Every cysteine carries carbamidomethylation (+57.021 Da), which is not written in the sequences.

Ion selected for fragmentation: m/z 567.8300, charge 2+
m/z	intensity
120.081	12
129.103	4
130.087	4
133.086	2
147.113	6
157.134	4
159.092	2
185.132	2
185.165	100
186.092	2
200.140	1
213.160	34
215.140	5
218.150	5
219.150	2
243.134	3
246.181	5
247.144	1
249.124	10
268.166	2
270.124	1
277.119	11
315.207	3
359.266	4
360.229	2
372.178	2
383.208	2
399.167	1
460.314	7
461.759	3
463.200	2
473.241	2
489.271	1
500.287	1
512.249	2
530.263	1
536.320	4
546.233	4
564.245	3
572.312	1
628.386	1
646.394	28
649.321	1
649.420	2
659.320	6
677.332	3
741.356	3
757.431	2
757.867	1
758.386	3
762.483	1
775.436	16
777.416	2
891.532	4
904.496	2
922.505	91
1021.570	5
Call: LVFEWTIVK
Confidence in the match: near certain, 99%
Competing matches: nothing close
PTMs: none
Molecular formula: C57H87N11O13
Monoisotopic mass: 1133.6485 Da
Error: -2.7 ppm
Intensity explained: 85%
Bonds covered: 8 of 8
Source protein: Nuclear pore membrane glycoprotein 210 (NUP210, Q8TEM1)
Residues: 155-163
Taxon: Homo sapiens
Order taken from the database: none
What each peak is:
147.113: y_1
246.181: y_2
359.266: y_3
460.314: y_4
646.394: y_5
775.436: y_6
922.505: y_7
461.759: y_7++
1021.570: y_8
213.160: b_2
360.229: b_3
489.271: b_4
129.103: y_1-H2O
130.087: y_1-NH3
628.386: y_5-H2O
757.431: y_6-H2O
904.496: y_7-H2O
758.386: b_6-H2O
185.165: a_2
215.140: TI internal
219.150: VF-CO internal
247.144: VF internal
249.124: FE-CO internal
277.119: FE internal
463.200: FEW internal
500.287: WTIV internal
530.263: EWTI internal
564.245: FEWT internal
120.081: imm F
159.092: imm W

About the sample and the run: Species of origin: Homo sapiens. Fragmented by HCD.